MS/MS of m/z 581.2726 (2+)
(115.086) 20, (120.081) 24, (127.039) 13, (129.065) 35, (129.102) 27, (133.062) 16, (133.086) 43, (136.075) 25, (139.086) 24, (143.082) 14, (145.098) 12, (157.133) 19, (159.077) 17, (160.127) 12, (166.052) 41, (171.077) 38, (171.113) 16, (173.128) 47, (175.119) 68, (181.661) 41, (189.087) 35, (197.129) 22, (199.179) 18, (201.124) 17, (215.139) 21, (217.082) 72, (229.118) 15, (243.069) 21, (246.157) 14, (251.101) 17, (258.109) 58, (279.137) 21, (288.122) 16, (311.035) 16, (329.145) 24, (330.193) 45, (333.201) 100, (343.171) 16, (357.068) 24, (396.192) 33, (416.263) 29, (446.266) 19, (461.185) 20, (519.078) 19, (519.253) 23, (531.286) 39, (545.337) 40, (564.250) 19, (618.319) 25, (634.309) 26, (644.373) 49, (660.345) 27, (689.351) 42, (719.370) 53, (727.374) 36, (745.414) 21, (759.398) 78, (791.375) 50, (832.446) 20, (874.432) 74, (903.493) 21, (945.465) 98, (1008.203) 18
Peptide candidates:
* TDADDLDLQR (very high)
Mods: none | Backbone bonds with an ion: 7 of 9 | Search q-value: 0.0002 | From protein: SecB-like chaperone Rv1957 (secBL, P95257) | Residues: 5-14 | Measured neutral mass: 1160.531 Da
What each peak is: y8 (945.47), y6 (759.40), y7 (874.43), b2 (217.08), y1 (175.12), y5 (644.37), y4 (531.29), a2 (189.09), y3 (416.26), b3 (288.12)

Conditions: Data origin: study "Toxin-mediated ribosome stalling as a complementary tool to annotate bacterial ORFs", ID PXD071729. Species: Mycobacterium tuberculosis H37Rv. Digestion was done with trypsin. Run on Orbitrap Eclipse.